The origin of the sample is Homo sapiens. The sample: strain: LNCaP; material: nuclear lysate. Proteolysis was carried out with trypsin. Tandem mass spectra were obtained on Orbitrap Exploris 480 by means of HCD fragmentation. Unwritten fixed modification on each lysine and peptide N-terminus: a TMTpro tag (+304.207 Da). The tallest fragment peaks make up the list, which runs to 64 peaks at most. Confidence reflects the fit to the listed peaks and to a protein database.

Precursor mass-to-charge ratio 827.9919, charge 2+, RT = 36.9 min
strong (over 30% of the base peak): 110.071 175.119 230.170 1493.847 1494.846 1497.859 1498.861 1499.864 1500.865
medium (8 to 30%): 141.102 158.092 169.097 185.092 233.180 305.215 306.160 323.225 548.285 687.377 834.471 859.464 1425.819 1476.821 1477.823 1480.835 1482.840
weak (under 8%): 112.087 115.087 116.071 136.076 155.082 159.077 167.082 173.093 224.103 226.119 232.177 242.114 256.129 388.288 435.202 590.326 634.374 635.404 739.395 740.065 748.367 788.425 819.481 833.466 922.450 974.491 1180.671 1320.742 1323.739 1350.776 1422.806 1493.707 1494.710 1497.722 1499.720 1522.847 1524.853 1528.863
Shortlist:
1) GLKAELMER [strong, 90%]
Error: -2.5 ppm | Explained intensity: 15% | Order not shown by the fragments: G1-L2, A4-E5, M7-E8
Peak identities: 112.09 is imm R-NH3, 158.09 is y1-NH3+, 175.12 is y1+, 305.22 is intact tag, 435.20 is y3+, 548.29 is y4+, 748.37 is y6+, 819.48 is precursor-NH3++, 1180.67 is y7+